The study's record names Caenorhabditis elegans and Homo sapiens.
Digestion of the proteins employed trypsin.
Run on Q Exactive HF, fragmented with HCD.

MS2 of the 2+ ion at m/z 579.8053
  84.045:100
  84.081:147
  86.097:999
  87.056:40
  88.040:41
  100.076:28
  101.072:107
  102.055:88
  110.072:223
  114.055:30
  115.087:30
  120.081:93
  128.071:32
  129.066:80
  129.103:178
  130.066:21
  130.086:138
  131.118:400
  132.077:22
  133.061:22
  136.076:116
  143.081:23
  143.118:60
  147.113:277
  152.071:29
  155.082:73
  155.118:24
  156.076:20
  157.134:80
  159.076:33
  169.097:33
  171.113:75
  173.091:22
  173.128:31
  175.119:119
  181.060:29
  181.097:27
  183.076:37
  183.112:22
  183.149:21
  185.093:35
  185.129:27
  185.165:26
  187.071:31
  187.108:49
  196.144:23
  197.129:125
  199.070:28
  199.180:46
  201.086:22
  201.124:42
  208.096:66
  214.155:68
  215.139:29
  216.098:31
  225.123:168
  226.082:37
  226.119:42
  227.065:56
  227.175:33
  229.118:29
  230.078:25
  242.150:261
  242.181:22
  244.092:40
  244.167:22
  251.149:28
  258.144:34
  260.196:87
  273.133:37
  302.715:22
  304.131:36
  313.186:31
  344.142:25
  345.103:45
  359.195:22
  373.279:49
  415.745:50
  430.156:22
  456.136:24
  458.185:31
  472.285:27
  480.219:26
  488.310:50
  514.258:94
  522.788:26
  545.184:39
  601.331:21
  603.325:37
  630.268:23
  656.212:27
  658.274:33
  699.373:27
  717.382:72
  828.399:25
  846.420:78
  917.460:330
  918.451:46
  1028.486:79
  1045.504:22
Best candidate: LQAENN[+0.9840]DLLK
P(correct): 0.80
Lower-ranked matches: LQAEN[+0.9840]NDLLK (prob. 0.20)
The site of the modification is ambiguous.
Source protein: Paramyosin (unc-15, P10567)
Residues: 207-216
Precursor neutral mass: 1157.596 Da
Fragment assignments under the best match: 147.11: y1 | 260.20: y2 | 373.28: y3 | 488.31: y4 | 603.33: y5 | 717.38: y6 | 359.20: y6^2+ | 846.42: y7 | 917.46: y8 | 1045.50: y9 | 242.15: b2 | 313.19: b3 | 129.10: y1-18 | 130.09: y1-17 | 699.37: y6-18 | 828.40: y7-18 | 1028.49: y9-17 | 514.26: y9-18^2+ | 225.12: b2-17 | 214.16: a2 | 173.09: internal AE-28 | 183.08: internal AE-18 | 199.18: internal LL-28 | 201.09: internal AE | 201.12: internal DL-28 | 216.10: internal EN-28 | 226.08: internal EN-18 | 227.18: internal LL | 229.12: internal DL | 230.08: internal NN[+0.9840] | 244.09: internal EN | 345.10: internal NN[+0.9840]D | 430.16: internal AENN[+0.9840] | 458.19: internal NN[+0.9840]DL | 84.05: imm(E-18) | 84.08: imm(K-17) | 86.10: imm(L/I) | 87.06: imm(N) | 88.04: imm(D) | 101.07: imm(Q) | 102.06: imm(E)